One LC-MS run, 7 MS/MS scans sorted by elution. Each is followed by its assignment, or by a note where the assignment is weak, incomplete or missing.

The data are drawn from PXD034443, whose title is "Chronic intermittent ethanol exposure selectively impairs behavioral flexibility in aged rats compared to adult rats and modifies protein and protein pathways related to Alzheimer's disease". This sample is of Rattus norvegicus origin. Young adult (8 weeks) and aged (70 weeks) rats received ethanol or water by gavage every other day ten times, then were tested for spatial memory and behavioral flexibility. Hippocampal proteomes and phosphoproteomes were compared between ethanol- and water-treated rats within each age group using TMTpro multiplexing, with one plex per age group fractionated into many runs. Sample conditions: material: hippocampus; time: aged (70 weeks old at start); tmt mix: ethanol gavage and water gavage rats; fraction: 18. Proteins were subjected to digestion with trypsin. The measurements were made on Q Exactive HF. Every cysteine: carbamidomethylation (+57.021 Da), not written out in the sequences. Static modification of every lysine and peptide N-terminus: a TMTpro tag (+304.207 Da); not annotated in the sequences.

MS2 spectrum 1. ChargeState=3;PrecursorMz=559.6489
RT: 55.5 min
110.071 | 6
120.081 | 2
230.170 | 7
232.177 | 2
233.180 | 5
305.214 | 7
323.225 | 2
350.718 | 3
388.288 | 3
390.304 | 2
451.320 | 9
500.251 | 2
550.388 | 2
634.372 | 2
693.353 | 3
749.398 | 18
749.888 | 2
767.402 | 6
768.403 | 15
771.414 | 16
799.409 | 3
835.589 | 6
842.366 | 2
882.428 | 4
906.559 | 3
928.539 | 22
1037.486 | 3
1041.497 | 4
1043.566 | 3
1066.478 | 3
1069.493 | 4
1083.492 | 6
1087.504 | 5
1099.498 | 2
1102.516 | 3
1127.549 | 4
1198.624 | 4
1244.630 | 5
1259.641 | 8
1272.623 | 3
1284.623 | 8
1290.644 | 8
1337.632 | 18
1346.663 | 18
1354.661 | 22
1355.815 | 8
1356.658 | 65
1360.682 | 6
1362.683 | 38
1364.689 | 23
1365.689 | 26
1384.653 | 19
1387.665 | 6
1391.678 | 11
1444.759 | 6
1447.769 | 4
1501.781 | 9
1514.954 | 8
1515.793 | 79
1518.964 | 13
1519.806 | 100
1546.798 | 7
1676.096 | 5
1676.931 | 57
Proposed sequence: LSEDVEQVK and a sodium ion in place of a proton (+21.982 Da), position not fixed by the fragments - 40%
Labelled peaks:
110.071 | 6 = none
120.081 | 2 = none
230.170 | 7 = none
232.177 | 2 = none
233.180 | 5 = none
305.214 | 7 = intact tag
323.225 | 2 = none
350.718 | 3 = none
388.288 | 3 = none
390.304 | 2 = a1
451.320 | 9 = y1
500.251 | 2 = none
550.388 | 2 = y2
634.372 | 2 = b3
693.353 | 3 = none
749.398 | 18 = b4
749.888 | 2 = none
767.402 | 6 = none
768.403 | 15 = none
771.414 | 16 = none
799.409 | 3 = none
835.589 | 6 = none
842.366 | 2 = none
882.428 | 4 = none
906.559 | 3 = none
928.539 | 22 = y5
1037.486 | 3 = none
1041.497 | 4 = none
1043.566 | 3 = y6
1066.478 | 3 = none
1069.493 | 4 = none
1083.492 | 6 = none
1087.504 | 5 = none
1099.498 | 2 = none
1102.516 | 3 = none
1127.549 | 4 = b7
1198.624 | 4 = none
1244.630 | 5 = none
1259.641 | 8 = y8
1272.623 | 3 = none
1284.623 | 8 = none
1290.644 | 8 = none
1337.632 | 18 = none
1346.663 | 18 = none
1354.661 | 22 = none
1355.815 | 8 = none
1356.658 | 65 = none
1360.682 | 6 = none
1362.683 | 38 = none
1364.689 | 23 = none
1365.689 | 26 = none
1384.653 | 19 = none
1387.665 | 6 = none
1391.678 | 11 = none
1444.759 | 6 = none
1447.769 | 4 = none
1501.781 | 9 = none
1514.954 | 8 = none
1515.793 | 79 = none
1518.964 | 13 = none
1519.806 | 100 = none
1546.798 | 7 = none
1676.096 | 5 = none
1676.931 | 57 = parent

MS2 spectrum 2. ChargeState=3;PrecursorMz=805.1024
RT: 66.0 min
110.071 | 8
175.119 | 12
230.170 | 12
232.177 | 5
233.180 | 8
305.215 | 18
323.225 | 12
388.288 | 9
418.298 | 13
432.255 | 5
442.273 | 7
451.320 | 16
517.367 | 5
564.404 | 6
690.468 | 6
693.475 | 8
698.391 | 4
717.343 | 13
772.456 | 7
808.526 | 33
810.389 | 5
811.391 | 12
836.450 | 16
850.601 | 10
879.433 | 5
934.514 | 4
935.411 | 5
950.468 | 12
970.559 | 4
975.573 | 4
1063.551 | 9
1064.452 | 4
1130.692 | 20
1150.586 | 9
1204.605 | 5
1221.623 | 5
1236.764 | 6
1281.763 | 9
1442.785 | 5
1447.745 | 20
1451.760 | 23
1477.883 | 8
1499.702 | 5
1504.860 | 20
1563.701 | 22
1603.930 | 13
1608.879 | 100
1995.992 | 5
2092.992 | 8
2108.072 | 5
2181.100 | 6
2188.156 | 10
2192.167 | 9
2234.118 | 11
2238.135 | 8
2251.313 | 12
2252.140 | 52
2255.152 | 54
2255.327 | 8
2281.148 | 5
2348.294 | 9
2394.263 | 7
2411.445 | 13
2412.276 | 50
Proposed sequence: LKPGTMIEW[Dioxidation]GNNWAR - 40%
Labelled peaks:
110.071 | 8 = none
175.119 | 12 = y1
230.170 | 12 = none
232.177 | 5 = none
233.180 | 8 = none
305.215 | 18 = intact tag
323.225 | 12 = none
388.288 | 9 = none
418.298 | 13 = b1
432.255 | 5 = none
442.273 | 7 = none
451.320 | 16 = none
517.367 | 5 = none
564.404 | 6 = none
690.468 | 6 = none
693.475 | 8 = none
698.391 | 4 = none
717.343 | 13 = y6
772.456 | 7 = none
808.526 | 33 = none
810.389 | 5 = none
811.391 | 12 = none
836.450 | 16 = none
850.601 | 10 = b2
879.433 | 5 = none
934.514 | 4 = b11^2+
935.411 | 5 = y7
950.468 | 12 = none
970.559 | 4 = none
975.573 | 4 = none
1063.551 | 9 = none
1064.452 | 4 = y8
1130.692 | 20 = none
1150.586 | 9 = none
1204.605 | 5 = none
1221.623 | 5 = none
1236.764 | 6 = b6
1281.763 | 9 = none
1442.785 | 5 = none
1447.745 | 20 = none
1451.760 | 23 = none
1477.883 | 8 = none
1499.702 | 5 = none
1504.860 | 20 = none
1563.701 | 22 = y13
1603.930 | 13 = none
1608.879 | 100 = none
1995.992 | 5 = y14
2092.992 | 8 = none
2108.072 | 5 = none
2181.100 | 6 = none
2188.156 | 10 = none
2192.167 | 9 = none
2234.118 | 11 = none
2238.135 | 8 = none
2251.313 | 12 = none
2252.140 | 52 = none
2255.152 | 54 = none
2255.327 | 8 = none
2281.148 | 5 = none
2348.294 | 9 = none
2394.263 | 7 = none
2411.445 | 13 = none
2412.276 | 50 = none

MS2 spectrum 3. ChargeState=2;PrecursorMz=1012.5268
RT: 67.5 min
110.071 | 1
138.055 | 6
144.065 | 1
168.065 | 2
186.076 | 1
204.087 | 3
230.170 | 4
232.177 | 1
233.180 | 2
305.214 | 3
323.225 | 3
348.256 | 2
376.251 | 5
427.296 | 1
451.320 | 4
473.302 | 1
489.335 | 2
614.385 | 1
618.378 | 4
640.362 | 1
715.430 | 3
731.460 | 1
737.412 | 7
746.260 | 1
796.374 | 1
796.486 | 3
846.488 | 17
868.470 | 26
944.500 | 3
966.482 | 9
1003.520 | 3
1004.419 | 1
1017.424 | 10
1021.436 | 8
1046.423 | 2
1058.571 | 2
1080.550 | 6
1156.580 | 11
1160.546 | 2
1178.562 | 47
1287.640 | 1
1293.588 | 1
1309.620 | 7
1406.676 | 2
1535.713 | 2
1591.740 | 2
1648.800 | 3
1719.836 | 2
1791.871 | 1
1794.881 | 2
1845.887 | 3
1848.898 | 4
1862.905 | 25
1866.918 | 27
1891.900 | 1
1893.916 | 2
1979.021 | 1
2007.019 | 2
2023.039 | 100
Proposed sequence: ALELDPDNDTYK with a sodium ion in place of a proton (+21.982 Da) (unlocalised) - 90%
Labelled peaks:
110.071 | 1 = none
138.055 | 6 = none
144.065 | 1 = none
168.065 | 2 = none
186.076 | 1 = none
204.087 | 3 = none
230.170 | 4 = none
232.177 | 1 = none
233.180 | 2 = none
305.214 | 3 = intact tag
323.225 | 3 = none
348.256 | 2 = a1
376.251 | 5 = b1
427.296 | 1 = none
451.320 | 4 = y1
473.302 | 1 = none
489.335 | 2 = b2
614.385 | 1 = y2
618.378 | 4 = b3
640.362 | 1 = none
715.430 | 3 = y3
731.460 | 1 = b4
737.412 | 7 = none
746.260 | 1 = none
796.374 | 1 = none
796.486 | 3 = none
846.488 | 17 = b5
868.470 | 26 = none
944.500 | 3 = y5
966.482 | 9 = none
1003.520 | 3 = parent-H2O^2+
1004.419 | 1 = none
1017.424 | 10 = none
1021.436 | 8 = none
1046.423 | 2 = none
1058.571 | 2 = none
1080.550 | 6 = b7
1156.580 | 11 = none
1160.546 | 2 = y7-H2O
1178.562 | 47 = y7
1287.640 | 1 = none
1293.588 | 1 = y8
1309.620 | 7 = b9
1406.676 | 2 = y9
1535.713 | 2 = y10
1591.740 | 2 = none
1648.800 | 3 = y11
1719.836 | 2 = none
1791.871 | 1 = none
1794.881 | 2 = none
1845.887 | 3 = none
1848.898 | 4 = none
1862.905 | 25 = none
1866.918 | 27 = none
1891.900 | 1 = none
1893.916 | 2 = none
1979.021 | 1 = none
2007.019 | 2 = none
2023.039 | 100 = none

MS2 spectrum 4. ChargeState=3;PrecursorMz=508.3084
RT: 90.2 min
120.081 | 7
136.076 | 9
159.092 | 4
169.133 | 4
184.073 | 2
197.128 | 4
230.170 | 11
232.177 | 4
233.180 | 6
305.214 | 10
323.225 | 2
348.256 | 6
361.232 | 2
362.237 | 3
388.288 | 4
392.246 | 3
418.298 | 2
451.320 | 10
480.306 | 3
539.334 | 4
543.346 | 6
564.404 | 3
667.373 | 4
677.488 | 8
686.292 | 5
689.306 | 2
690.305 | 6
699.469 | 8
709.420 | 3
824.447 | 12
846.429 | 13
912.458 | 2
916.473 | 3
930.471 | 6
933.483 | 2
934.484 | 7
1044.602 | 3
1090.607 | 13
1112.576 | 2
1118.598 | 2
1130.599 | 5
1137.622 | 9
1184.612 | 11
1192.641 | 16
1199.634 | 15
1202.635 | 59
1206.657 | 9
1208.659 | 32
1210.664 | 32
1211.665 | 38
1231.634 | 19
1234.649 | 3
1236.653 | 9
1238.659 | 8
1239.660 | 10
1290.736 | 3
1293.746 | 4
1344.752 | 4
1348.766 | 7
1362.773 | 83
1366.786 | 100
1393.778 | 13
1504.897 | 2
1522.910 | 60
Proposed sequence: GFLSDLLK plus a sodium ion in place of a proton (+21.982 Da), site not determined - 40%
Labelled peaks:
120.081 | 7 = Imm-F
136.076 | 9 = none
159.092 | 4 = none
169.133 | 4 = none
184.073 | 2 = none
197.128 | 4 = none
230.170 | 11 = none
232.177 | 4 = none
233.180 | 6 = none
305.214 | 10 = intact tag
323.225 | 2 = none
348.256 | 6 = none
361.232 | 2 = none
362.237 | 3 = b1
388.288 | 4 = none
392.246 | 3 = none
418.298 | 2 = none
451.320 | 10 = y1
480.306 | 3 = none
539.334 | 4 = none
543.346 | 6 = none
564.404 | 3 = y2
667.373 | 4 = none
677.488 | 8 = y3
686.292 | 5 = none
689.306 | 2 = none
690.305 | 6 = none
699.469 | 8 = none
709.420 | 3 = b4
824.447 | 12 = none
846.429 | 13 = b5
912.458 | 2 = none
916.473 | 3 = none
930.471 | 6 = none
933.483 | 2 = none
934.484 | 7 = none
1044.602 | 3 = none
1090.607 | 13 = none
1112.576 | 2 = none
1118.598 | 2 = none
1130.599 | 5 = none
1137.622 | 9 = none
1184.612 | 11 = none
1192.641 | 16 = none
1199.634 | 15 = none
1202.635 | 59 = none
1206.657 | 9 = none
1208.659 | 32 = none
1210.664 | 32 = none
1211.665 | 38 = none
1231.634 | 19 = none
1234.649 | 3 = none
1236.653 | 9 = none
1238.659 | 8 = none
1239.660 | 10 = none
1290.736 | 3 = none
1293.746 | 4 = none
1344.752 | 4 = none
1348.766 | 7 = none
1362.773 | 83 = none
1366.786 | 100 = none
1393.778 | 13 = none
1504.897 | 2 = none
1522.910 | 60 = parent

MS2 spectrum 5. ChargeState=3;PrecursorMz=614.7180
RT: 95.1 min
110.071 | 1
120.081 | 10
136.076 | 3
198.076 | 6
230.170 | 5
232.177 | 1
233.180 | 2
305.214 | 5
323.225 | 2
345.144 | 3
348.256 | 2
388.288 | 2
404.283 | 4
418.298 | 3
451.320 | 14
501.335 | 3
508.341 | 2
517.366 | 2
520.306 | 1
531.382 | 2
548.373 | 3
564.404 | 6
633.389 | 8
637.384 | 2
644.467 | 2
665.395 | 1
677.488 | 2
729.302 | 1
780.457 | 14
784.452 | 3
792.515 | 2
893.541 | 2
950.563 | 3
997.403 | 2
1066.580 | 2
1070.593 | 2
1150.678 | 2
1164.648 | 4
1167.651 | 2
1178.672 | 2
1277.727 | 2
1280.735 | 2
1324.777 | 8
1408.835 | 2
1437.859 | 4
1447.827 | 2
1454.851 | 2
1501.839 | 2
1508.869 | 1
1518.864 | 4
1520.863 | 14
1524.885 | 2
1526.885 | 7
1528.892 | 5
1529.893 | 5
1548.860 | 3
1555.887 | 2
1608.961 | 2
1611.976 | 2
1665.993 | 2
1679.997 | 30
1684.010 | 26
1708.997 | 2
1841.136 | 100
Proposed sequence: GTGLFIGVDLIK with an M+1 precursor - 99%
Labelled peaks:
110.071 | 1 = none
120.081 | 10 = Imm-F
136.076 | 3 = none
198.076 | 6 = none
230.170 | 5 = none
232.177 | 1 = none
233.180 | 2 = none
305.214 | 5 = intact tag
323.225 | 2 = none
345.144 | 3 = none
348.256 | 2 = none
388.288 | 2 = none
404.283 | 4 = none
418.298 | 3 = none
451.320 | 14 = y1
501.335 | 3 = none
508.341 | 2 = none
517.366 | 2 = none
520.306 | 1 = b3
531.382 | 2 = none
548.373 | 3 = none
564.404 | 6 = y2
633.389 | 8 = b4
637.384 | 2 = none
644.467 | 2 = none
665.395 | 1 = none
677.488 | 2 = y3
729.302 | 1 = none
780.457 | 14 = b5
784.452 | 3 = none
792.515 | 2 = y4
893.541 | 2 = b6
950.563 | 3 = b7
997.403 | 2 = none
1066.580 | 2 = none
1070.593 | 2 = none
1150.678 | 2 = none
1164.648 | 4 = b9
1167.651 | 2 = none
1178.672 | 2 = none
1277.727 | 2 = none
1280.735 | 2 = none
1324.777 | 8 = none
1408.835 | 2 = none
1437.859 | 4 = none
1447.827 | 2 = none
1454.851 | 2 = none
1501.839 | 2 = none
1508.869 | 1 = none
1518.864 | 4 = none
1520.863 | 14 = none
1524.885 | 2 = none
1526.885 | 7 = none
1528.892 | 5 = none
1529.893 | 5 = none
1548.860 | 3 = none
1555.887 | 2 = none
1608.961 | 2 = none
1611.976 | 2 = none
1665.993 | 2 = none
1679.997 | 30 = none
1684.010 | 26 = none
1708.997 | 2 = none
1841.136 | 100 = parent

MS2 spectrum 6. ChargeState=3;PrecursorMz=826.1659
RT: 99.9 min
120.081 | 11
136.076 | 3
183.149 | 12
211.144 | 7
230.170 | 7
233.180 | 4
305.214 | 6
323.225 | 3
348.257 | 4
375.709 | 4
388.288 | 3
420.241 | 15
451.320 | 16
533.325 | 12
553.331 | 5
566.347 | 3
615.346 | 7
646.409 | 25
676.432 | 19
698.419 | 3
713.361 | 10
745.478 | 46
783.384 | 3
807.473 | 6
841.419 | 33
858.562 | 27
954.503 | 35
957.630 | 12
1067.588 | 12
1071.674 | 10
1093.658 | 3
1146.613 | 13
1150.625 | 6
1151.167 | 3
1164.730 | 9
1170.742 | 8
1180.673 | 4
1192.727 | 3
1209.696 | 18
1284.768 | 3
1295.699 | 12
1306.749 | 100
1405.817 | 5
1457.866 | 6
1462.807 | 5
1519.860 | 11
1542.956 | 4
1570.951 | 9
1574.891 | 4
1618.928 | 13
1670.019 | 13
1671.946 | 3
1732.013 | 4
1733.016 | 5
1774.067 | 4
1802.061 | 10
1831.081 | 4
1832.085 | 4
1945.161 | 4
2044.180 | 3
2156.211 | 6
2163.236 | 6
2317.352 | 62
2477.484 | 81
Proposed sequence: unassigned

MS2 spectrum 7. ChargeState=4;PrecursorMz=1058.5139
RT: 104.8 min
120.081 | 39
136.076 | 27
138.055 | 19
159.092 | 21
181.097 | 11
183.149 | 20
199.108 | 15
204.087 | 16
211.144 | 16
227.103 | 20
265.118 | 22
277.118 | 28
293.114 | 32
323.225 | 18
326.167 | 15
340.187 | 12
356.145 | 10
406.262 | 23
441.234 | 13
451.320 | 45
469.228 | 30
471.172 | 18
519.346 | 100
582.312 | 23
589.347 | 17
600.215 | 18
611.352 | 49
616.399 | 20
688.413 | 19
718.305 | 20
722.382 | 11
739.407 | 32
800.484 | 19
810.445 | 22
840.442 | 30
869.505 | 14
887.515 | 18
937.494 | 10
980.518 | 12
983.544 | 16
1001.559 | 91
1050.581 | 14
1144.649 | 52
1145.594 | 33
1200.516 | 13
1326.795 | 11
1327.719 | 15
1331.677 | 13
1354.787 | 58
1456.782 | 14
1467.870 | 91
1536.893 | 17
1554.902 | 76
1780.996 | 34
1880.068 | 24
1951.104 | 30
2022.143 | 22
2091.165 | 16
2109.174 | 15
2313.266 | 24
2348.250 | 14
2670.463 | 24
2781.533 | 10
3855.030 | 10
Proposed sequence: TLPPSSNPTGAEFDPEEDEPTLEAAWPHLQLVYEF - 90%
Labelled peaks:
120.081 | 39 = Imm-F
136.076 | 27 = Imm-Y
138.055 | 19 = none
159.092 | 21 = Imm-W
181.097 | 11 = none
183.149 | 20 = none
199.108 | 15 = none
204.087 | 16 = none
211.144 | 16 = none
227.103 | 20 = none
265.118 | 22 = none
277.118 | 28 = y2-H2O
293.114 | 32 = none
323.225 | 18 = none
326.167 | 15 = none
340.187 | 12 = none
356.145 | 10 = internal PEE
406.262 | 23 = b1
441.234 | 13 = internal EPTL
451.320 | 45 = none
469.228 | 30 = none
471.172 | 18 = internal DPEE
519.346 | 100 = b2
582.312 | 23 = none
589.347 | 17 = internal PHLQL
600.215 | 18 = internal PEEDE
611.352 | 49 = none
616.399 | 20 = b3
688.413 | 19 = internal PHLQLV
718.305 | 20 = none
722.382 | 11 = none
739.407 | 32 = none
800.484 | 19 = b5
810.445 | 22 = none
840.442 | 30 = none
869.505 | 14 = b6-H2O
887.515 | 18 = b6
937.494 | 10 = none
980.518 | 12 = none
983.544 | 16 = b7-H2O
1001.559 | 91 = b7
1050.581 | 14 = none
1144.649 | 52 = none
1145.594 | 33 = y9
1200.516 | 13 = none
1326.795 | 11 = none
1327.719 | 15 = b11
1331.677 | 13 = y10
1354.787 | 58 = none
1456.782 | 14 = none
1467.870 | 91 = none
1536.893 | 17 = none
1554.902 | 76 = none
1780.996 | 34 = none
1880.068 | 24 = none
1951.104 | 30 = none
2022.143 | 22 = none
2091.165 | 16 = none
2109.174 | 15 = none
2313.266 | 24 = none
2348.250 | 14 = none
2670.463 | 24 = none
2781.533 | 10 = none
3855.030 | 10 = none